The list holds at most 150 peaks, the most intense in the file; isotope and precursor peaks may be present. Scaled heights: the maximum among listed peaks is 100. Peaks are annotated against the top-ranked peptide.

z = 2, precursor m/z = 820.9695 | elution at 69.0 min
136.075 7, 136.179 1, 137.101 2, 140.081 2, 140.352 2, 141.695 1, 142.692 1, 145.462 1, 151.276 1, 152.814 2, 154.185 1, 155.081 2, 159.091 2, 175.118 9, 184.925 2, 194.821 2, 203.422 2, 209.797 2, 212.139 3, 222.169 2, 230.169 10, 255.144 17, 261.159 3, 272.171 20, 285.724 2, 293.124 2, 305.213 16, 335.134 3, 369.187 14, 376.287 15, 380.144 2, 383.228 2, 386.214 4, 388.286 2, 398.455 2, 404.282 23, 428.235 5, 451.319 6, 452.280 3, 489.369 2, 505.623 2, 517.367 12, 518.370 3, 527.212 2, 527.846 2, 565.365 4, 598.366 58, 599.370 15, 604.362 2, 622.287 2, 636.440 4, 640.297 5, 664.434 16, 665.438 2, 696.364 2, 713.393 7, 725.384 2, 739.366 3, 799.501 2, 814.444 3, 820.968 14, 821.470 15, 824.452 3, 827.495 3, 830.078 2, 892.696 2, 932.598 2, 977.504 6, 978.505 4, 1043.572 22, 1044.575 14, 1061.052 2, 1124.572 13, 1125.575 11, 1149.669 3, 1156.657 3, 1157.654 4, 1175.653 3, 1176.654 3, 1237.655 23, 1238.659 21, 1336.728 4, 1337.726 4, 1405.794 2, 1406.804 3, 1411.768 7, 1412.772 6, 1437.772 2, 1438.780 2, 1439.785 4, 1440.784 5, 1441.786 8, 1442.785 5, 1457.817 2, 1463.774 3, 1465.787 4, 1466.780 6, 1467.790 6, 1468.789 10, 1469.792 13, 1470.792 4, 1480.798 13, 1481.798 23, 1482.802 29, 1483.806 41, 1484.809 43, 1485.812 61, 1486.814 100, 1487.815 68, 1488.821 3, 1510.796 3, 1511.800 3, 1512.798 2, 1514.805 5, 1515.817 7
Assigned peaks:
* 175.118 = y1 +R
* 272.171 = y2 +P
* 386.214 = y3 +N
* 598.366 = y5 +LV
* 713.393 = y6 +D
* 814.444 = y7 +T
* 977.504 = y8 +Y
* 1124.572 = y9 +F
* 1237.655 = y10 +L
* 404.282 = b1 +(+304.21)-V
* 517.367 = b2 +L
* 664.434 = b3 +F
* 827.495 = b4 +Y
* 1043.572 = b6 +TD
* 1156.657 = b7 +L
* 255.144 = y2-NH3
* 369.187 = y3-NH3
* 696.364 = y6-NH3
* 376.287 = a1
* 489.369 = a2
* 636.440 = a3
* 799.501 = a4
* 820.968 = prec²⁺
* 380.144 = int YTD
* 527.212 = int FYTD
* 136.075 = imm(Y)
* 305.213 = cleaved tag
* 518.370 = b2+i
* 599.370 = y5+i
* 665.438 = b3+i
* 821.470 = prec²⁺+i
* 978.505 = y8+i
* 1044.575 = b6+i
* 1125.575 = y9+i
* 1157.654 = b7+i
* 1238.659 = y10+i
Possible sequences:
1) (+304.21)-VLFYTDLVNPR	0.99
Modifications: a TMTpro tag on the N-terminus | Formula: C71[13C]7H122N16[15N]2O20 | Calculated monoisotopic mass: 1639.9258 Da | Matched intensity: 40% | Bond coverage: 10 of 10

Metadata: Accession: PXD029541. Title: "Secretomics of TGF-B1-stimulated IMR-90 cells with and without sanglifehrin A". Sample species: Homo sapiens. Experimental condition: strain: IMR-90; material: lung fibroblast culture supernatant (secretome); method: TMT multiplexed, Orbitrap Fusion Lumos; extract: tryptic peptides. The protein sample was treated with trypsin for digestion.